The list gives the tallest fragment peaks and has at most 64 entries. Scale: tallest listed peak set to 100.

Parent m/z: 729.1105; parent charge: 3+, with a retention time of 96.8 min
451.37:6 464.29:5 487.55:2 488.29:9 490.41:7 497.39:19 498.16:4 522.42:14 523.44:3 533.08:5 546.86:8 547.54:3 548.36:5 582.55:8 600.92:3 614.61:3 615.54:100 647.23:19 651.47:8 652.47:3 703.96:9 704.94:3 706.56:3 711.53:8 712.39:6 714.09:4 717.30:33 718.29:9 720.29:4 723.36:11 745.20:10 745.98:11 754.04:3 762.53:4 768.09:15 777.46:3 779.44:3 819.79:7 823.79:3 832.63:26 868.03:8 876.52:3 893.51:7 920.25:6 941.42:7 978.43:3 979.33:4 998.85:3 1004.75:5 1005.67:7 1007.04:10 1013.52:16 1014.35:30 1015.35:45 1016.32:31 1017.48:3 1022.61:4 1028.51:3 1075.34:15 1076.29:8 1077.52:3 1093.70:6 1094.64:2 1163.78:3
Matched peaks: 451.37: y1; 522.42: y2; 651.47: y3; 779.44: y4; 893.51: y5; 1022.61: y6; 1093.70: y7; 1163.78: b5; 582.55: b5²⁺; 647.23: b6²⁺; 703.96: b7²⁺; 768.09: b8²⁺; 868.03: b10²⁺; 832.63: b9²⁺ or b2-H2O; 723.36: p-H2O³⁺; 523.44: y2 iso1; 652.47: y3 iso1; 1094.64: y7 iso1
Candidate: [+304.2071]-LK[+304.2071]EIAENQEAK[+304.2071], probability 99%
Modified residues: a TMTpro tag on the N-terminus, a TMTpro tag on K2 and a TMTpro tag on K11
Formula: C78[13C]21H168N18[15N]6O29
Calculated monoisotopic mass: 2184.2936 Da
Precursor mass error: +7.4 ppm
Intensity explained: 24%
Bonds covered: 7 of 10
Organism: Homo sapiens

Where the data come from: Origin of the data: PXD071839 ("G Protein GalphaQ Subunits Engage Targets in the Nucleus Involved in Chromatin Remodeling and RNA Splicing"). Sample source (organism): Homo sapiens. Recorded for this sample: strain: HEK293A; material: cells; extract: streptavidin pulldown of biotinylated proteins; multiplexed conditions: Galphaq(Q209L)-TurboID, Galphaq(wild type)-TurboID, TurboID-CaaX control. Digestion of the proteins employed trypsin. Instrument = Orbitrap Fusion; fragmentation = CID. Fragments were measured at unit resolution, so match them within 0.5 m/z.